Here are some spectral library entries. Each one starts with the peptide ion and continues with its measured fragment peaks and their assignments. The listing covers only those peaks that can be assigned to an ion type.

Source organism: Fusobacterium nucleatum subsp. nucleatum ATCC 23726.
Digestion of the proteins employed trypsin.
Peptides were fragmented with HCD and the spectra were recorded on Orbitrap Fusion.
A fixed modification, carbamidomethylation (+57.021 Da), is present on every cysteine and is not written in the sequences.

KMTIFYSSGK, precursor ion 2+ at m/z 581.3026
- 120.08=20.3 (imm F)
- 129.10=100.0 (y1-H2O)
- 130.09=21.3 (y1-NH3)
- 136.08=17.6 (imm Y)
- 147.11=31.8 (y1)
- 186.12=10.7 (y2-H2O)
- 204.13=15.1 (y2)
- 291.17=21.5 (y3)
- 362.21=9.6 (TIF internal)
- 378.20=27.7 (y4)
- 541.26=24.7 (y5)
- 688.33=28.1 (y6)
- 801.42=9.0 (y7)
- 902.46=25.7 (y8)
- 1033.50=10.6 (y9)
How sure: 99%

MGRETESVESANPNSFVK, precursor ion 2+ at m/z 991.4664
- 212.10=17.0 (NP internal)
- 246.18=18.1 (y2)
- 281.13=19.9 (PNS-H2O internal)
- 299.14=22.9 (PNS internal)
- 393.25=9.3 (y3)
- 691.38=40.3 (y6)
- 704.31=10.5 (b6)
- 795.35=10.4 (b15++)
- 862.41=9.2 (a8)
- 890.41=16.4 (b8)
- 982.96=9.7 (prec-NH3++)
- 1019.45=24.0 (b9)
- 1106.48=10.0 (b10)
- 1149.53=17.5 (a11)
- 1177.52=23.5 (b11)
- 1263.56=20.9 (a12)
- 1274.54=9.5 (b12-NH3)
- 1291.56=100.0 (b12)
- 1502.65=8.2 (b14)
How sure: 99%

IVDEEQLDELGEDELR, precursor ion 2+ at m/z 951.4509
- 175.12=37.3 (y1)
- 185.17=71.6 (a2)
- 201.12=11.4 (LD-CO internal)
- 213.16=36.9 (b2)
- 215.10=10.3 (VD internal)
- 217.08=15.0 (DE-CO internal)
- 229.12=11.0 (LD internal)
- 245.08=51.3 (DE internal)
- 258.11=14.4 (EQ internal)
- 288.20=39.6 (y2)
- 328.19=26.7 (b3)
- 344.15=12.5 (VDE internal)
- 374.12=37.4 (DEE internal)
- 417.25=41.0 (y3)
- 457.23=13.4 (b4)
- 473.19=12.0 (VDEE internal)
- 502.18=17.3 (DEEQ internal)
- 532.27=28.0 (y4)
- 661.32=12.8 (y5)
- 718.34=88.0 (y6)
- 831.42=52.2 (y7)
- 960.46=61.5 (y8)
- 1075.49=100.0 (y9)
- 1188.58=64.5 (y10)
- 1299.61=23.4 (y11-NH3)
- 1316.63=37.1 (y11)
- 1445.68=25.3 (y12)
- 1689.74=26.3 (y14)
How sure: 99%

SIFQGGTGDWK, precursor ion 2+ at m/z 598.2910
- 120.08=68.6 (imm F)
- 129.10=12.9 (y1-H2O)
- 130.09=6.3 (y1-NH3)
- 147.11=11.2 (y1)
- 159.09=12.0 (imm W)
- 173.13=100.0 (a2)
- 201.12=26.9 (b2)
- 276.13=16.3 (FQ internal)
- 316.17=6.7 (y2-NH3)
- 333.19=46.9 (y2)
- 505.24=9.2 (y4)
- 572.28=12.7 (b6-H2O)
- 589.29=6.2 (prec-H2O++)
- 663.31=7.2 (y6)
- 720.33=56.2 (y7)
- 831.36=22.0 (y8-NH3)
- 848.39=6.6 (y8)
- 995.46=19.1 (y9)
How sure: 99%